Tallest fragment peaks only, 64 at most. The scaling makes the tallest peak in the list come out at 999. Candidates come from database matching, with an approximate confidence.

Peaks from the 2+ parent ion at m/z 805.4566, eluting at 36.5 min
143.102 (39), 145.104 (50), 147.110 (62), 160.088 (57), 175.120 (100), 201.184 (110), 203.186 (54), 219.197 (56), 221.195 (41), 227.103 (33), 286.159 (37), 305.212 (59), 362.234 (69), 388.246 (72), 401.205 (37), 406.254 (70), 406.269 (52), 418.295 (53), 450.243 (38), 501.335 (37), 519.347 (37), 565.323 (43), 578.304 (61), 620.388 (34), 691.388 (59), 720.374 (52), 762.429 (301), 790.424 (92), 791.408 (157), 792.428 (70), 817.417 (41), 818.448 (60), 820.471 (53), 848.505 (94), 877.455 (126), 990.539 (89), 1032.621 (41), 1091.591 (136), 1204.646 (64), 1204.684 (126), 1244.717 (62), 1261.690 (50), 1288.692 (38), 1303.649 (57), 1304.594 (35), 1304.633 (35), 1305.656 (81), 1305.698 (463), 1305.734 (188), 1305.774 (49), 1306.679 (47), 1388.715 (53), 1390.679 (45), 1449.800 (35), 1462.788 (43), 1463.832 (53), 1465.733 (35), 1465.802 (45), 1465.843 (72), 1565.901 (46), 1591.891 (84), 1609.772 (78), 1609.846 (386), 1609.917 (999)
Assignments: 175.12 y1 +R; 450.24 y3 +FQ; 578.30 y4 +Q; 691.39 y5 +I; 762.43 y6 +A; 877.46 y7 +D; 990.54 y8 +I; 1091.59 y9 +T; 1204.68 y10 +L; 406.25 b1 +(itraq8)-T; 519.35 b2 +L; 620.39 b3 +T; 848.51 b5 +ID; 1032.62 b7 +AI; 501.34 b2-H2O; 1609.92 precursor; 401.21 internal-TIDA; 305.21 cleaved tag
Proposed sequence: (itraq8)-TLTIDAIQFQR, 99%
PTMs: an iTRAQ 8-plex tag on the N-terminus
Elemental formula: C65[13C]7H120N19[15N]O21
From protein: Carnitine O-palmitoyltransferase 2, mitochondrial (Cpt2, P52825)
Residues: 440-450
Organism: Mus musculus
Observed mass: 1608.899 Da

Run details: Sample source (organism): Mus musculus. Experimental condition: material: cultured fibroblast cells; time: 24 h treatment; medium: DMEM with 10% fetal bovine serum; mixed in run: normal NIH-3T3 and Ras-transformed NIH-3T3 cells treated with vehicle (DMSO), geldanamycin, PU-H71 or pochoxime A. Protease used: trypsin. These spectra were measured on TripleTOF 5600.